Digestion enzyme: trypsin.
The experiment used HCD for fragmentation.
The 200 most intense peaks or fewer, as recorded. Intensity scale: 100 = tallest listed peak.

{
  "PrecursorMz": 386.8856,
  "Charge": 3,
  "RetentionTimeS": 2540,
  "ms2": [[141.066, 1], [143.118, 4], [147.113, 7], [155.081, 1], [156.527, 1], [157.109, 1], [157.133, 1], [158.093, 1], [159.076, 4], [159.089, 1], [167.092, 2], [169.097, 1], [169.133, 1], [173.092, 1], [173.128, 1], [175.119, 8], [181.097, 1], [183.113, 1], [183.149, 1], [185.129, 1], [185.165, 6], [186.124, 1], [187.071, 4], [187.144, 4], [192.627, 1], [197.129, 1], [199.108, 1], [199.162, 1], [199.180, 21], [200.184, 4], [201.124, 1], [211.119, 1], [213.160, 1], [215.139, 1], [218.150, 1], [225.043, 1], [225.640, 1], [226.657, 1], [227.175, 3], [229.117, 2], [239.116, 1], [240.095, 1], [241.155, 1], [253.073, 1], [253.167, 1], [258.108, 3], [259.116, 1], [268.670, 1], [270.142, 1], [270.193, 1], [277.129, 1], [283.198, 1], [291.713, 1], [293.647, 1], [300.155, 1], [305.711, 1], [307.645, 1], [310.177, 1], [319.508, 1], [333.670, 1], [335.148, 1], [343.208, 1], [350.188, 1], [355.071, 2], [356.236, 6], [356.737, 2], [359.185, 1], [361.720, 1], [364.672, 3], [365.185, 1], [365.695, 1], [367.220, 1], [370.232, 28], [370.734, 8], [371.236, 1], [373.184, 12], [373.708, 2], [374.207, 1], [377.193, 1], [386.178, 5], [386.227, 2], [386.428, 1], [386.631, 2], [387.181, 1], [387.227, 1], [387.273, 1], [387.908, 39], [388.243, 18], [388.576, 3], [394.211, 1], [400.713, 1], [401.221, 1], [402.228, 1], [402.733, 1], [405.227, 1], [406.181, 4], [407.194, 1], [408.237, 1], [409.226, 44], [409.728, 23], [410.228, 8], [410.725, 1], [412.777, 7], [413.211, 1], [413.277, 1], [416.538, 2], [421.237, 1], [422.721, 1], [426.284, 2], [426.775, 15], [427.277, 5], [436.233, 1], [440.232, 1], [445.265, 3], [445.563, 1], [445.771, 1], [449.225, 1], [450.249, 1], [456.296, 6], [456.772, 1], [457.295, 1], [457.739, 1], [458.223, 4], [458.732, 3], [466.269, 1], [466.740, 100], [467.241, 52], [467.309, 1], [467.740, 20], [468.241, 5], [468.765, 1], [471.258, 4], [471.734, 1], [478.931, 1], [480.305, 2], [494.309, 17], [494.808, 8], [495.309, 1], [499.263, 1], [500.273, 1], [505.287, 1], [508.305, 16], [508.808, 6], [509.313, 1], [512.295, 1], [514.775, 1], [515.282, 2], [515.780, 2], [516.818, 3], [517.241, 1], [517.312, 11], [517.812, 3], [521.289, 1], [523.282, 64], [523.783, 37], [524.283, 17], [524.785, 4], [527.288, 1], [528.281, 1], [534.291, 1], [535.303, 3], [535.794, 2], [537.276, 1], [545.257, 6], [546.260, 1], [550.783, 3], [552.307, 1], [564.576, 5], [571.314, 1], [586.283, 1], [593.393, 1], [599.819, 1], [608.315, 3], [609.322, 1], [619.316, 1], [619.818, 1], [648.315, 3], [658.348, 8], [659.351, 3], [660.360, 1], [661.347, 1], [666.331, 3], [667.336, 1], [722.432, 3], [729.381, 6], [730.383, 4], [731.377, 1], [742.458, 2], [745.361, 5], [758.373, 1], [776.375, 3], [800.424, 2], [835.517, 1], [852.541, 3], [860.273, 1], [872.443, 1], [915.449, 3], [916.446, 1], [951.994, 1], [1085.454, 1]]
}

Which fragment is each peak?
175.119 y1, 335.148 y2, 373.708 y6++, 409.226 y7++, 466.740 y8++, 523.282 y9++, 227.175 b2, 157.109 y1-H2O, 158.093 y1-NH3, 545.257 y4-NH3, 658.348 y5-NH3, 729.381 y6-NH3, 800.424 y7-NH3, 400.713 y7-NH3++, 915.449 y8-NH3, 457.739 y8-H2O++, 458.223 y8-NH3++, 466.269 b5-H2O, 199.180 a2, 157.133 int. AL-CO, 159.076 int. DA-CO, 185.129 int. AL, 187.071 int. DA, 201.124 int. ID-CO, 229.117 int. ID, 258.108 int. DAA, 270.193 int. LR, 300.155 int. IDA, 200.184 a2 13C, 374.207 y6++ 13C, 409.728 y7++ 13C, 410.228 y7++ 13C2, 467.241 y8++ 13C, 467.740 y8++ 13C2, 468.241 y8++ 13C3, 523.783 y9++ 13C, 524.283 y9++ 13C2, 524.785 y9++ 13C3, 546.260 y4-NH3 13C, 659.351 y5-NH3 13C, 660.360 y5-NH3 13C2, 730.383 y6-NH3 13C, 916.446 y8-NH3 13C

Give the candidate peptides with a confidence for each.
IIDAALRAC[+57.0215]R
Confidence: secure
Alternatives: none found